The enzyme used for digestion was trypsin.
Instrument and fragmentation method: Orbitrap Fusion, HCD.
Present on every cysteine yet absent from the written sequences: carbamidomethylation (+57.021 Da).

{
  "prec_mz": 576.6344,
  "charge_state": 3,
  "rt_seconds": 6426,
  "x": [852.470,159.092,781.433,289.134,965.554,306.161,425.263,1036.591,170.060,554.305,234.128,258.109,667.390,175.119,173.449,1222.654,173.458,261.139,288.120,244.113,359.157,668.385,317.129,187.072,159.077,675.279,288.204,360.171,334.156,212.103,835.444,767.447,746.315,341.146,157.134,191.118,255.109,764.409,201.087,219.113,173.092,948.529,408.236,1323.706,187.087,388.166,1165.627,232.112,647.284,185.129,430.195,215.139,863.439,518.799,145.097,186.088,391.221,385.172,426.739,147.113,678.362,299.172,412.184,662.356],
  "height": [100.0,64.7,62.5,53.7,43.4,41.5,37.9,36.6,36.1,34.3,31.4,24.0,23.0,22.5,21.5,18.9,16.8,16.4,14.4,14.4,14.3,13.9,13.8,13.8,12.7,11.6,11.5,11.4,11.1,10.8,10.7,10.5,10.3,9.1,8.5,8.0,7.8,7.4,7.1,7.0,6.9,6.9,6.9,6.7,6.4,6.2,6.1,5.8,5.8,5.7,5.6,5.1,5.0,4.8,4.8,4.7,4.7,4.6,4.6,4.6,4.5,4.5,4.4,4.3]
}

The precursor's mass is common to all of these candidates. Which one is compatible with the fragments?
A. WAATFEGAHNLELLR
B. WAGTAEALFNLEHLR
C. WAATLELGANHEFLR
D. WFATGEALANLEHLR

D

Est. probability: 0.99
What each peak is: y1 175.119 | y2 288.204 | y3 425.263 | y4 554.305 | y5 667.390 | y6 781.433 | y6²⁺ 391.221 | y7 852.470 | y7²⁺ 426.739 | y8 965.554 | y9 1036.591 | y9²⁺ 518.799 | y10 1165.627 | y11 1222.654 | y12 1323.706 | y12²⁺ 662.356 | b2 334.156 | y3-NH3 408.236 | y6-NH3 764.409 | y7-NH3 835.444 | y8-NH3 948.529 | a2 306.161 | int AT-CO 145.097 | int AL-CO 157.134 | int TG 159.077 | int AT 173.092 | int AL 185.129 | int AN 186.088 | int GE 187.072 | int FA-CO 191.118 | int EA 201.087 | int FA 219.113 | int GEA 258.109 | int TGE 288.120 | int LAN 299.172 | int ATGE 359.157 | immonium W 159.092